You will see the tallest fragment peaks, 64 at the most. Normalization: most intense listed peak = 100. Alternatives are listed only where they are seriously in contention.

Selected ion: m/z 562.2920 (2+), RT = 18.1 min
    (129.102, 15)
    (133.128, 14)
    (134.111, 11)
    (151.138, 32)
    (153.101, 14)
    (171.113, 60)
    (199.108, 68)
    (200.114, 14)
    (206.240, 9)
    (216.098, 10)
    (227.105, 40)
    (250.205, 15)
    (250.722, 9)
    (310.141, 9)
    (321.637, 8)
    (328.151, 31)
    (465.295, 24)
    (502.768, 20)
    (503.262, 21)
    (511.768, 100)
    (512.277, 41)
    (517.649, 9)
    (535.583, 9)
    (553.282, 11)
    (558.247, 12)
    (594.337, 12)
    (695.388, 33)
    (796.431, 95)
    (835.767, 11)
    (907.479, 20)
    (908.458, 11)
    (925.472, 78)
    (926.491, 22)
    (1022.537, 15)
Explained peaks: 151.138 y1 +K(+4.03), 250.205 y2 +V, 465.295 y4 +SQ, 594.337 y5 +E, 695.388 y6 +T, 796.431 y7 +T, 925.472 y8 +E, 1022.537 y9 +P, 511.768 y9 2+, 199.108 b2 +TP, 328.151 b3 +E, 133.128 y1-H2O, 134.111 y1-NH3, 907.479 y8-H2O, 908.458 y8-NH3, 502.768 y9-H2O 2+, 503.262 y9-NH3 2+, 310.141 b3-H2O, 171.113 a2, 553.282 parent-H2O 2+, 216.098 int. SQ
Putative IDs: {"TPETTESQVK(+4.03)": "high"}
PTMs: a SILAC label on K10
Chemical formula: C46H74[2H]4N12O20
Calculated monoisotopic mass: 1122.5706 Da
Precursor mass error: -1.1 ppm
Cleavages seen: 8 of 9
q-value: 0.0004
Source protein: TATA element modulatory factor (TMF1, P82094)
Residues: 144-153
Organism: Homo sapiens
Neutral mass: 1122.569 Da
Order taken from the database: S7-Q8

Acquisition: The sample was prepared from Homo sapiens. Sample conditions: strain: HAP1; material: cells; dose: 5 µM; time: 4 hours; extract: diGly (ubiquitin remnant) peptide enrichment. Digested with trypsin. Setup: Q Exactive Plus, HCD.